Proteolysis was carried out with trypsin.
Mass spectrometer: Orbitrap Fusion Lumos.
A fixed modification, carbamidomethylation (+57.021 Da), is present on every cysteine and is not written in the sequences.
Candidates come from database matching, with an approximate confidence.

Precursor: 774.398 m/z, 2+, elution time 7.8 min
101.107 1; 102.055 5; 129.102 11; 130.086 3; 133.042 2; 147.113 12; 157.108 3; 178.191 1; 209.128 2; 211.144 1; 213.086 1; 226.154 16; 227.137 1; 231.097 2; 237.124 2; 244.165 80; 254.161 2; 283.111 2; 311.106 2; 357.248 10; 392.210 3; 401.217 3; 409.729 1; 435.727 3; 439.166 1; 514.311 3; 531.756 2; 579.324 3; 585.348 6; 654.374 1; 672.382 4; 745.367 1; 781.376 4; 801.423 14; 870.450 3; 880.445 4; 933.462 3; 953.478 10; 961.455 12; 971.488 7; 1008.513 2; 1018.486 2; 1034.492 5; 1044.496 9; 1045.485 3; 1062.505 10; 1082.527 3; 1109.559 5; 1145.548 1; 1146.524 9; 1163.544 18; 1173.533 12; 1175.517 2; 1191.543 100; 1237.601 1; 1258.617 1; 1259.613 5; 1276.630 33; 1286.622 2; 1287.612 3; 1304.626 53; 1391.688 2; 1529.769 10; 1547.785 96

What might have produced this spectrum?
  RPFLASECTELPK	99%

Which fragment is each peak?
| m/z | ion |
|---|---|
| 101.107 | immonium K |
| 102.055 | immonium E |
| 129.102 | y1-18 |
| 130.086 | y1-17 |
| 133.042 | immonium C(cam) |
| 147.113 | y1 |
| 211.144 | internal-LP |
| 213.086 | internal-TE-18 |
| 226.154 | y2-18 |
| 227.137 | y2-17 |
| 231.097 | internal-TE |
| 244.165 | y2 |
| 254.161 | b2 |
| 357.248 | y3 |
| 392.210 | b7-18^2 |
| 401.217 | b7^2 |
| 514.311 | b4 |
| 531.756 | b9^2 |
| 585.348 | b5 |
| 654.374 | b6-18 |
| 672.382 | b6 |
| 801.423 | b7 |
| 933.462 | a8 |
| 961.455 | b8 |
| 1034.492 | y9 |
| 1044.496 | b9-18 |
| 1045.485 | b9-17 |
| 1062.505 | b9 |
| 1163.544 | a10 |
| 1173.533 | b10-18 |
| 1191.543 | b10 |
| 1276.630 | y11-18 |
| 1286.622 | b11-18 |
| 1287.612 | b11-17 |
| 1304.626 | b11 |
| 1391.688 | y12 |
| 1547.785 | precursor |